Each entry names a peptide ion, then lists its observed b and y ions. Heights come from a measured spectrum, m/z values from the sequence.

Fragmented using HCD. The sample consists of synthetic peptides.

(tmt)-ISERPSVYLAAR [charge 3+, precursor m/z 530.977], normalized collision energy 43
175.119: 100 y1
246.156: 11 y2
317.193: 20 y3
343.254: 37 b1
358.219: 22 b4(2+)
406.745: 4 b5(2+)
430.286: 59 b2
438.751: 2 y8(2+)
450.261: 10 b6(2+)
499.795: 23 b7(2+)
516.801: 14 y9(2+)
559.329: 34 b3
581.322: 62 y10(2+)
593.341: 54 y5
624.838: 14 y11(2+)
637.869: 32 b9(2+)
673.388: 25 b10(2+)
692.409: 22 y6
708.906: 9 b11(2+)
715.430: 2 b4
779.441: 26 y7
812.483: 2 b5
876.494: 70 y8
998.583: 3 b7
1161.646: 8 b8

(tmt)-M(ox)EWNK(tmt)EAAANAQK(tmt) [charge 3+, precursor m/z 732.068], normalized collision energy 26
376.276: 40 y1
377.206: 11 b1
504.334: 48 y2
506.248: 23 b2
575.371: 50 y3
582.318: 28 b5(2+)
646.839: 83 b6(2+)
682.358: 100 b7(2+)
689.414: 66 y4
694.917: 19 y9(2+)
717.876: 95 b8(2+)
751.938: 27 y10(2+)
753.395: 82 b9(2+)
760.451: 56 y5
810.416: 47 b10(2+)
831.489: 49 y6
844.978: 59 y11(2+)
845.935: 58 b11(2+)
902.526: 49 y7
909.499: 55 y12(2+)
909.964: 62 b12(2+)

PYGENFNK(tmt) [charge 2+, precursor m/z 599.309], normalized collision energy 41
261.123: 24 b2
318.145: 23 b3
376.276: 100 y1
447.187: 13 b4
490.319: 73 y2
637.387: 37 y3
751.430: 22 y4
937.494: 31 y6
1100.557: 7 y7

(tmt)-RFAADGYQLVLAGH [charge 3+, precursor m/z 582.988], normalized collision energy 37
156.077: 70 y1
193.639: 2 b1(2+)
213.098: 37 y2
284.135: 18 y3
338.211: 1 b4(2+)
395.724: 42 b5(2+)
397.219: 10 y4
424.235: 5 b6(2+)
496.288: 4 y5
505.766: 12 b7(2+)
569.796: 100 b8(2+)
609.372: 2 y6
626.338: 71 b9(2+)
675.872: 31 b10(2+)
732.414: 7 b11(2+)
767.933: 2 b12(2+)
790.441: 6 b5
796.443: 2 b13(2+)
847.462: 3 b6
1010.526: 5 b7
1138.584: 8 b8
1251.668: 3 b9
1350.737: 1 b10

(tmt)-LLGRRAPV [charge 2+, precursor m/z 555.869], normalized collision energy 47
215.139: 100 y2
286.176: 9 y3
335.234: 9 b4(2+)
343.254: 64 b1
413.285: 23 b5(2+)
442.277: 36 y4
456.338: 32 b2
513.360: 18 b3
655.400: 9 y6
669.461: 23 b4
768.484: 14 y7

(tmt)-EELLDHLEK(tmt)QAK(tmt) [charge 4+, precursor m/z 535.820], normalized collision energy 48
359.213: 36 b1
376.276: 26 y1
447.313: 27 y2
466.818: 17 y4(2+)
483.758: 13 b6(2+)
488.255: 100 b2
531.340: 29 y5(2+)
540.300: 2 b7(2+)
575.371: 18 y3
587.882: 24 y6(2+)
601.339: 59 b3
656.411: 5 y7(2+)
713.925: 2 y8(2+)
714.424: 22 b4
829.450: 80 b5
966.509: 3 b6

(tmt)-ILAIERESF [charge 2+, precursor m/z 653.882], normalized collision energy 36
166.086: 26 y1
253.118: 23 y2
343.254: 74 b1
382.161: 1 y3
456.338: 49 b2
463.305: 39 b6(2+)
527.375: 100 b3
527.827: 18 b7(2+)
538.262: 38 y4
571.343: 19 b8(2+)
640.460: 69 b4
667.305: 9 y5
769.502: 39 b5
780.389: 12 y6
851.426: 32 y7
964.510: 74 y8

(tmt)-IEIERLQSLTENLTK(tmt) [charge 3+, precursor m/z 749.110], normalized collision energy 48
343.254: 54 b1
376.276: 65 y1
435.766: 13 b5(2+)
472.297: 100 b2
477.323: 49 y2
556.337: 4 b7(2+)
585.381: 40 b3
590.407: 11 y3
599.853: 5 b8(2+)
656.395: 3 b9(2+)
704.450: 10 y4
706.919: 4 b10(2+)
714.424: 28 b4
766.454: 2 y11(2+)
771.440: 6 b11(2+)
833.493: 4 y5
870.525: 3 b5
934.541: 5 y6
935.528: 1 b14(2+)
983.609: 4 b6
1111.667: 1 b7
1134.657: 1 y8

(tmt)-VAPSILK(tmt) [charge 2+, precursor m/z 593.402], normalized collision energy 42
329.239: 100 b1
376.276: 56 y1
393.768: 1 y5(2+)
400.276: 68 b2
489.360: 40 y2
497.328: 2 b3
584.361: 16 b4
602.444: 12 y3
689.476: 14 y4
697.445: 13 b5
786.529: 58 y5
810.529: 7 b6
857.566: 32 y6

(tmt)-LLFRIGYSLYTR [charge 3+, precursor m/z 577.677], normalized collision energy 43
175.119: 100 y1
276.167: 12 y2
343.254: 71 b1
380.258: 23 b4(2+)
439.230: 18 y3
456.338: 95 b2
465.310: 5 b6(2+)
546.842: 11 b7(2+)
552.314: 17 y4
564.812: 2 y9(2+)
590.358: 51 b8(2+)
603.407: 25 b3
638.346: 7 y10(2+)
639.346: 40 y5
646.900: 25 b9(2+)
694.888: 13 y11(2+)
728.432: 10 b10(2+)
802.409: 14 y6
859.431: 54 y7
972.515: 27 y8
1179.709: 2 b8

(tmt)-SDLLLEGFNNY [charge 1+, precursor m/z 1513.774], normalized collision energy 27
317.202: 3 b1
432.229: 20 b2
545.313: 17 b3
658.397: 49 b4
743.299: 2 y6
771.481: 61 b5
856.384: 4 y7
900.524: 100 b6
957.545: 33 b7
969.468: 1 y8
1082.552: 1 y9
1104.614: 45 b8
1218.657: 31 b9
1332.700: 38 b10

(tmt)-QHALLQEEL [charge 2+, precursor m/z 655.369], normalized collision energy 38
132.102: 12 y1
261.145: 2 y2
340.208: 100 b4(2+)
358.229: 19 b1
396.750: 32 b5(2+)
460.779: 31 b6(2+)
495.288: 41 b2
525.301: 16 b7(2+)
566.325: 81 b3
589.822: 2 b8(2+)
679.409: 78 b4
792.493: 41 b5
920.552: 10 b6
1049.594: 2 b7

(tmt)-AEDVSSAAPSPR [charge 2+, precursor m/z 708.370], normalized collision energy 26
175.119: 18 y1
272.172: 7 y2
301.207: 16 b1
430.250: 20 b2
456.257: 17 y4
527.294: 8 y5
545.277: 100 b3
598.331: 5 y6
644.345: 13 b4
685.363: 10 y7
731.377: 8 b5
772.395: 18 y8
871.463: 98 y9
889.446: 14 b7
960.484: 51 b8
986.490: 22 y10

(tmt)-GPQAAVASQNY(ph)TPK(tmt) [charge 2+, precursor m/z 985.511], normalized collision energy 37
287.192: 20 b1
376.276: 19 y1
384.244: 2 b2
473.328: 100 y2
512.303: 21 b3
574.376: 15 y3
583.340: 30 b4
654.377: 42 b5
753.446: 33 b6
817.406: 5 y4
824.483: 20 b7
911.515: 8 b8
931.449: 6 y5
1039.573: 7 b9
1146.539: 7 y7
1153.616: 6 b10
1217.577: 7 y8
1387.682: 3 y10
1396.646: 4 b11
1458.719: 2 y11
1497.694: 3 b12
1683.830: 1 y13